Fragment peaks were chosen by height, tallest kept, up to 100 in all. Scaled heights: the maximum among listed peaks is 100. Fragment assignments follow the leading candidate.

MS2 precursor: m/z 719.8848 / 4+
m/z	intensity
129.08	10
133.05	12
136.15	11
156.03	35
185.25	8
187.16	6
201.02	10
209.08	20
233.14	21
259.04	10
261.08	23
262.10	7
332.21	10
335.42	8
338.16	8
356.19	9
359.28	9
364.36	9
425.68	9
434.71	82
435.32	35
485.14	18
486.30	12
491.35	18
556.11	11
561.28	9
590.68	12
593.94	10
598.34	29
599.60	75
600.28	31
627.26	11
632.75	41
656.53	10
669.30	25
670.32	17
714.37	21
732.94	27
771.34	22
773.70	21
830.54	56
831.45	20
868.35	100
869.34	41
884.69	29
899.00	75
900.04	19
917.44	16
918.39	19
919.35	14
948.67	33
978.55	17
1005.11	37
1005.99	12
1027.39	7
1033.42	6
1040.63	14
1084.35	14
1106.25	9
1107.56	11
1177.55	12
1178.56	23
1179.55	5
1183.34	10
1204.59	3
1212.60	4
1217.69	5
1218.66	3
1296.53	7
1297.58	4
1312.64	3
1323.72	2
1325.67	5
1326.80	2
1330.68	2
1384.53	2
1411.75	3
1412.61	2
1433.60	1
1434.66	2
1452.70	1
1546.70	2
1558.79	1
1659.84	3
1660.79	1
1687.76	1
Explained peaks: 156.03 [y1] | 356.19 [y3] | 627.26 [y6] | 714.37 [y7] | 771.34 [y8] | 868.35 [y9] | 434.71 [y9 2+] | 491.35 [y10 2+] | 1217.69 [y12] | 1330.68 [y13] | 1040.63 [y20 2+] | 209.08 [b2] | 485.14 [b4] | 598.34 [b5] | 669.30 [b6] | 335.42 [b6 2+] | 1027.39 [b9] | 1084.35 [b10] | 1296.53 [b12] | 1433.60 [b13] | 1546.70 [b14] | 1659.84 [b15] | 830.54 [b15 2+] | 899.00 [b16 2+] | 599.60 [b16 3+] | 948.67 [b17 2+] | 632.75 [b17 3+] | 1005.11 [b18 2+] | 1204.59 [b23 2+] | 1312.64 [y13-H2O] | 1325.67 [y25-H2O 2+] | 869.34 [y9 iso1] | 1218.66 [y12 iso1] | 1297.58 [b12 iso1] | 1660.79 [b15 iso1]
Leading candidate: HAEFLAQDDGVIHLLHVLPGSASLSLH 99%
Modifications: none
Chemical formula: C130H202N36O38
Monoisotopic mass: 2875.4981 Da
Precursor error: +4.2 ppm
Share of listed intensity explained: 58%
Backbone bonds with an ion: 20 of 26
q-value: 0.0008
Observed mass: 2875.510 Da
Peptide ends: one end was not made by the enzyme
Residues the ladder does not order: H1-A2, E3-F4, V11-I12, A22-S23, S25-L26

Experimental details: The enzyme used for digestion was trypsin. Spectra were recorded on Orbitrap Fusion using HCD fragmentation. Low-resolution MS/MS; allow 0.5 m/z on fragment masses.